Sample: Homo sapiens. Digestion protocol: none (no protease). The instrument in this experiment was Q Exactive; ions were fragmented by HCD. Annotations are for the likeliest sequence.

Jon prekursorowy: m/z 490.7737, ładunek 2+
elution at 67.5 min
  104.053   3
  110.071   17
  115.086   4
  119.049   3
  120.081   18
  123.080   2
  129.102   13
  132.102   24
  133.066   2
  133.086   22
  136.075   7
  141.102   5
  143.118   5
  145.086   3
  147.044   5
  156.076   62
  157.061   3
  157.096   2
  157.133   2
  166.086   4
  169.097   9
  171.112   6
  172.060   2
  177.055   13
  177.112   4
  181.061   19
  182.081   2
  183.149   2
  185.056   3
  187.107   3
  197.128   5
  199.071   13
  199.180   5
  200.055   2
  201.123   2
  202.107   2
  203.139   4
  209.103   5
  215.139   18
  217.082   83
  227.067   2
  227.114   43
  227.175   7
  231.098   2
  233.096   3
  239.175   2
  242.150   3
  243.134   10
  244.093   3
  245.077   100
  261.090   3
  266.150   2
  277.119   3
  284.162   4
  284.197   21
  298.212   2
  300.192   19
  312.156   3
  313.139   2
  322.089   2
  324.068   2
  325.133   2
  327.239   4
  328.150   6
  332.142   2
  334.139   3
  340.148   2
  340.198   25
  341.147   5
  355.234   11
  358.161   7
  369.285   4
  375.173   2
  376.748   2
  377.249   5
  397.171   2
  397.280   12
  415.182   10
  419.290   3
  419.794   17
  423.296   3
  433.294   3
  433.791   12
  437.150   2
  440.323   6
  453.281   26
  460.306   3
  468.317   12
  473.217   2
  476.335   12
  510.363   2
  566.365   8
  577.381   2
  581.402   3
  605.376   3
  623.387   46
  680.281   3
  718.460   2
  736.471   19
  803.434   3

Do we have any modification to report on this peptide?
Modifications to report: none.

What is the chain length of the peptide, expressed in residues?
A total of 9 residues.

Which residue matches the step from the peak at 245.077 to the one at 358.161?
The difference is 113.084, which corresponds to leucine or isoleucine (L/I), residue mass 113.084.

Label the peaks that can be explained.
mz,ion
156.08,y1 +H
227.11,y2 +A
340.20,y3 +L
453.28,y4 +I
566.37,y5 +I
623.39,y6 +G
736.47,y7 +L
245.08,b2 +DE
358.16,b3 +L
415.18,b4 +G
209.10,y2-H2O
227.07,b2-H2O
340.15,b3-H2O
397.17,b4-H2O
217.08,a2
143.12,int LG-CO
171.11,int LG
199.18,int II-CO
215.14,int EL-CO
227.18,int II
243.13,int EL
284.20,int LGI
298.21,int ILA
397.28,int LGII
110.07,H immonium

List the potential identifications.
DELGIILAH, probability 0.99

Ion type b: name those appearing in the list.
b2, b3 and b4.

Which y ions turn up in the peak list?
y1, y2, y3, y4, y5, y6 and y7.